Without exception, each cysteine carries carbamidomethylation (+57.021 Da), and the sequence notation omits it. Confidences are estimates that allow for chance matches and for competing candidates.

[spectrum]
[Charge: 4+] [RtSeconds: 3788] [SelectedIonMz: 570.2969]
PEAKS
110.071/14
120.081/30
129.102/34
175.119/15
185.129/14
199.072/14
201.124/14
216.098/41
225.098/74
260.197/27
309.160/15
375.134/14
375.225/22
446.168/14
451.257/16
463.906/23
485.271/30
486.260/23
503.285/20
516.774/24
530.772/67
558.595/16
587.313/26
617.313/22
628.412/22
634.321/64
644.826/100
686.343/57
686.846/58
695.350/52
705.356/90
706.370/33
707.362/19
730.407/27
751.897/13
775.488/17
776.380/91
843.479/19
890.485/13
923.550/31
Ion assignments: 110.071 (imm. H) | 129.102 (y1-H2O) | 185.129 (int. AL) | 225.098 (b2) | 260.197 (y2) | 309.160 (b6²⁺) | 375.134 (int. MQD) | 375.225 (y3) | 446.168 (int. GCLD) | 463.906 (b13³⁺) | 485.271 (y4-H2O) | 486.260 (y4-NH3) | 503.285 (y4) | 530.772 (b10²⁺) | 587.313 (b11²⁺) | 617.313 (b6) | 634.321 (y5) | 644.826 (b12²⁺) | 686.343 (b13-H2O²⁺) | 686.846 (b13-H2O²⁺ iso1) | 695.350 (b13²⁺) | 705.356 (y6) | 730.407 (b7) | 751.897 (b14²⁺) | 843.479 (b8)
Peptide call: SHAALHILGCLDTLAAMQDLK, very high, 99%
Mods: only the fixed ones
Calculated mass: 2277.1610 Da
Share of listed intensity explained: 70%
Backbone bonds with an ion: 14 of 20
Organism: Homo sapiens
Neutral mass: 2277.158 Da

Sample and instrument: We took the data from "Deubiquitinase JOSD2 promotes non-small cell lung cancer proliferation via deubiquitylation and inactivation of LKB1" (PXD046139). The sample comes from Homo sapiens. enzyme=trypsin. Measured on Q Exactive Plus (HCD).